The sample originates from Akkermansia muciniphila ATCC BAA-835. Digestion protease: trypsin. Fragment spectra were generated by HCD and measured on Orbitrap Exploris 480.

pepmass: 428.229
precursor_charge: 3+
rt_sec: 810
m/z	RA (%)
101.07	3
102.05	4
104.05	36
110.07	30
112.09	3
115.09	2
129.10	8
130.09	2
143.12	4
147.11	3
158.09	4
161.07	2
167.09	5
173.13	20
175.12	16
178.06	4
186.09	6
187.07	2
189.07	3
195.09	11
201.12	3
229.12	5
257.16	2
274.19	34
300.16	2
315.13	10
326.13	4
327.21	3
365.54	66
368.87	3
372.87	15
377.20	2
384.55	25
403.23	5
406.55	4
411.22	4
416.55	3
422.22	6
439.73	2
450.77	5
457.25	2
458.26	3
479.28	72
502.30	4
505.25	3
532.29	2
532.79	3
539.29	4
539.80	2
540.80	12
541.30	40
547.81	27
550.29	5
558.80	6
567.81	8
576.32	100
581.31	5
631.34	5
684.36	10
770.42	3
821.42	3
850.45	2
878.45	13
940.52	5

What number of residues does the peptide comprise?
11 residues long.

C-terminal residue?
Arginine [R].

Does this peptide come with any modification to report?
No modification to report.

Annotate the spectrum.
ion	m/z
y1	175.12
y2	274.19
y3	403.23
y4	502.30
y5	631.34
y7^2+	450.77
y8^2+	479.28
y9^2+	547.81
y9^3+	365.54
y10^2+	576.32
y10^3+	384.55
b2	189.07
b3	326.13
b9^2+	505.25
y1-17	158.09
y2-17	257.16
y6-17	770.42
y8-17	940.52
y9-17^2+	539.29
y10-17^2+	567.81
a2	161.07
parent-18^3+	422.22
internal GH-28	167.09
internal GH	195.09
internal EV-28	201.12
internal EV	229.12
internal GLR	327.21
imm. E	102.05
imm. M	104.05
imm. H	110.07
imm. R-17	112.09

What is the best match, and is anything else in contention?
MGHGLREVEVR
P(correct): 0.99